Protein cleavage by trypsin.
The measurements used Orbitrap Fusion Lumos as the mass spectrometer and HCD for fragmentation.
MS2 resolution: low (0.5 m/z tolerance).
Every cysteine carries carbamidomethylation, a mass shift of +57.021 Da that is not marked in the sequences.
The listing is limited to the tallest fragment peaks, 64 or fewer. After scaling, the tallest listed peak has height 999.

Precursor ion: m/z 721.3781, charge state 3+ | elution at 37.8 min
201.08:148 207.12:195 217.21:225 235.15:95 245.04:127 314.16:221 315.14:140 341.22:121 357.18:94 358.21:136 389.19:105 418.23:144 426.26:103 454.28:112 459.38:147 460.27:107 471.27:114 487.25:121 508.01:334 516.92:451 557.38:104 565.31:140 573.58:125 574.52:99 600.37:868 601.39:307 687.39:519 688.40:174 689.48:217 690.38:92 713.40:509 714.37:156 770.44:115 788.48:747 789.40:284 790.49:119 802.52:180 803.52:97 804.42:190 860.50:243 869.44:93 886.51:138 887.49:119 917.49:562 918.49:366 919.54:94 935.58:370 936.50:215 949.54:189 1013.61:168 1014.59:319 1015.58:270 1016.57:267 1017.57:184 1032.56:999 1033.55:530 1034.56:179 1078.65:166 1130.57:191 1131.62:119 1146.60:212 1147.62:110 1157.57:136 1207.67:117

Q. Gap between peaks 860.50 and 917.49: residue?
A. Here the gap is 56.99, a match for glycine (G) with its residue mass of 57.02.

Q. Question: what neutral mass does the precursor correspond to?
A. The neutral mass is 2161.112 Da, from (m/z − 1.00728) × 3.

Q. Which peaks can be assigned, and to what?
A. 687.39 y(6)+ | 788.48 y(7)+ | 935.58 y(8)+ | 1032.56 y(9)+ | 516.92 y(9)++ | 1146.60 y(10)+ | 358.21 b(3)+ | 487.25 b(4)+ | 713.40 b(6)+ | 860.50 b(7)+ | 917.49 b(8)+ | 1130.57 b(10)+ | 770.44 y(7)-H2O+ | 357.18 b(6)++ or y(3)-NH3+ | 600.37 y(5)+ or b(5)+ | 688.40 y(6)+ isotope | 714.37 b(6)+ isotope | 789.40 y(7)+ isotope | 918.49 b(8)+ isotope | 936.50 y(8)+ isotope | 1033.55 y(9)+ isotope | 1131.62 b(10)+ isotope | 1147.62 y(10)+ isotope

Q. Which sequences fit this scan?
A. NKDEIIFGVNPFTSPENIK
Confidence: near certain